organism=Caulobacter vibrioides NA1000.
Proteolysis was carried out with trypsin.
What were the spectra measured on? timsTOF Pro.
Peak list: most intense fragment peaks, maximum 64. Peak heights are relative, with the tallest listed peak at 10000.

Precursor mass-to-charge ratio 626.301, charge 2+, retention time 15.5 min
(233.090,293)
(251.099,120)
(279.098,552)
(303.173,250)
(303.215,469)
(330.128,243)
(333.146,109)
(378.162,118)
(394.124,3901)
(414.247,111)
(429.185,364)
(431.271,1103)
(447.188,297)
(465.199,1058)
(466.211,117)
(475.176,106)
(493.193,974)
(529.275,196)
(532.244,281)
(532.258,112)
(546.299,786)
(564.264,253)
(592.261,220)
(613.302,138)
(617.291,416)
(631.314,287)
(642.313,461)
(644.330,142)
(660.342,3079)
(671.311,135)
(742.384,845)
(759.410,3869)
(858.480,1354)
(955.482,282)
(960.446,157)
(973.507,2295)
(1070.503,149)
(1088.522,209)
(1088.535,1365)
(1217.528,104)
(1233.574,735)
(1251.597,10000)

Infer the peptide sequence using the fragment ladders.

For the precursor at m/z 626.301 in charge state 2+, the neutral mass is 1250.587 Da.

Reading from the C-terminal end, the y series starts at water plus a proton (19.018):
y2 303.215: +284.197 = tentatively K + R, order unknown
y3 431.271: +128.056 = Q
y4 546.299: +115.028 = D
y5 660.342: +114.043 = N
y6 759.410: +99.068 = V
y7 858.480: +99.070 = V
y8 973.507: +115.027 = D
y9 1088.535: +115.028 = D
Subtract the last y ion from the whole peptide (MH+): 163.06 = Y

In the b series, reading runs from the N-terminus and begins at a proton (1.007):
b2 279.098: +278.091 = tentatively D + Y, or F + M, or M + M(+15.99), order unknown
b3 394.124: +115.026 = D
b4 493.193: +99.069 = V
b5 592.261: +99.068 = V

Partial sequence: YDDVVNDQ{284.197}.

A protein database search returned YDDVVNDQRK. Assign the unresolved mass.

284.197: RK, 284.196 by calculation
The peptide's calculated mass is 1250.589 Da.

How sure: very strong, 99%
Ions assigned: y2+ (303.22), y3+ (431.27), y4+ (546.30), y5+ (660.34), y6+ (759.41), y7+ (858.48), y8+ (973.51), y9+ (1088.54), b2+ (279.10), b3+ (394.12), b4+ (493.19), b5+ (592.26), y3-NH3+ (414.25), y4-NH3+ (529.28), y6-NH3+ (742.38), a4+ (465.20), a5+ (564.26), precursor-H2O++ (617.29), precursor+ (1251.60), int DDV (330.13)